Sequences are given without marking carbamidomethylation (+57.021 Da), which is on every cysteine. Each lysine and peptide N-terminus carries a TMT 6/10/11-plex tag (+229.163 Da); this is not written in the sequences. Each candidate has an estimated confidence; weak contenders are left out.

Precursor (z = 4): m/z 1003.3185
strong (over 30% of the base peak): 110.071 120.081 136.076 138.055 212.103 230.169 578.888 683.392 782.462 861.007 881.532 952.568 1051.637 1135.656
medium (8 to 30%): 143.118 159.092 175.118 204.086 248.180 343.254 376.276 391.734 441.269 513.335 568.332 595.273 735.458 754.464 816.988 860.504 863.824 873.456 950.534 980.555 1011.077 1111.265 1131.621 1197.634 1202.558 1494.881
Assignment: LPENVVAVPNLSEAVQDADLLVFVIPHQFIHK
Match probability: 90%
Mods: only the fixed ones; Explained intensity: 59%; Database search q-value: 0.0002; From protein: Glycerol-3-phosphate dehydrogenase 1-like protein (Gpd1l, Q3ULJ0); Position in protein: 71-102; Protein's organism: Mus musculus; Residues the ladder does not order: P2-N4, P9-V22, F23-I25, P26-I30
Peak annotations:
110.07: imm. H
120.08: imm. F
212.10: internal-PN
230.17: tag ion
343.25: b1
376.28: y1
441.27: internal-DLLV
513.34: y2
568.33: y7²⁺
683.39: b4
754.46: a5
782.46: b5
881.53: b6
952.57: b7
1051.64: b8
1135.66: y7
1494.88: y10

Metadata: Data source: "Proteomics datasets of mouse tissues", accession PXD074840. In terms of species, the sample is from Mus musculus. Recorded for this sample: strain: C57BL/6N; sex: male and female mixed in TMT set. The protease used was trypsin. Instrument = Orbitrap Exploris 240; fragmentation = HCD.